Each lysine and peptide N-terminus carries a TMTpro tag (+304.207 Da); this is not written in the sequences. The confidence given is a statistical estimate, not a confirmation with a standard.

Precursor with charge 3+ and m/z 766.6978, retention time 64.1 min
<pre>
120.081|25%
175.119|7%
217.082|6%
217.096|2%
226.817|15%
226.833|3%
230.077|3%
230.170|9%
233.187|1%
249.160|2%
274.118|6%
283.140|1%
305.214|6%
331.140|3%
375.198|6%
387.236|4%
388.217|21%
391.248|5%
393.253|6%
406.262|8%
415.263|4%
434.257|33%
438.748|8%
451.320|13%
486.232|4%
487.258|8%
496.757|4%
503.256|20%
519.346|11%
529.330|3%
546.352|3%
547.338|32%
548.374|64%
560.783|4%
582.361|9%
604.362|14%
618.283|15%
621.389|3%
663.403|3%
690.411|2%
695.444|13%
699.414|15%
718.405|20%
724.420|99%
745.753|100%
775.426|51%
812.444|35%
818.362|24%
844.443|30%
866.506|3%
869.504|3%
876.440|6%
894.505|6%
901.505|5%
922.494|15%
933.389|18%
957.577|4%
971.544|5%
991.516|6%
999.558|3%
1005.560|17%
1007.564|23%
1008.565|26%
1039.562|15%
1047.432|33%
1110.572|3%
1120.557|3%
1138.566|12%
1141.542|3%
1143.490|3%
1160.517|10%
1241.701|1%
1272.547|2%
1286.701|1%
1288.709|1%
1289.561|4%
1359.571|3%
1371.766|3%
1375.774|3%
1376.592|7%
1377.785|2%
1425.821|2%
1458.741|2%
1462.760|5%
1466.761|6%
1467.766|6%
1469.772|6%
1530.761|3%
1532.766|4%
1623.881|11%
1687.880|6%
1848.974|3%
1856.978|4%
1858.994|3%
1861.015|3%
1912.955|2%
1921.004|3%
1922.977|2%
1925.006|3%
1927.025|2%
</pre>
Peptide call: EIGNGFSELNDAEDQAER
Certainty: firm
Also possible: none close
Formula: C89[13C]7H149N25[15N]2O38; Monoisotopic mass: 2297.0732 Da; Intensity explained: 36%; Backbone bonds with an ion: 15 of 17; Order taken from the database: A12-E13, A16-E17
Peak annotations: Imm-F at 120.081, y1 at 175.119, intact tag at 305.214, y3 at 375.198, a1 at 406.262, b1 at 434.257, y4-17 at 486.232, y4 at 503.256, a2 at 519.346, b2-18 at 529.330, b2 at 547.338, b3 at 604.362, y5 at 618.283, a4 at 690.411, b4 at 718.405, b5 at 775.426, y7 at 818.362, a6 at 894.505, b6 at 922.494, y8 at 933.389, b7-18 at 991.516, y9 at 1047.432, a8 at 1110.572, b8-18 at 1120.557, b8 at 1138.566, y10-17 at 1143.490, y10 at 1160.517, y11 at 1289.561, y12-17 at 1359.571, y12 at 1376.592

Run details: Proteins were proteolysed with trypsin. The measurements were made on Orbitrap Fusion Lumos.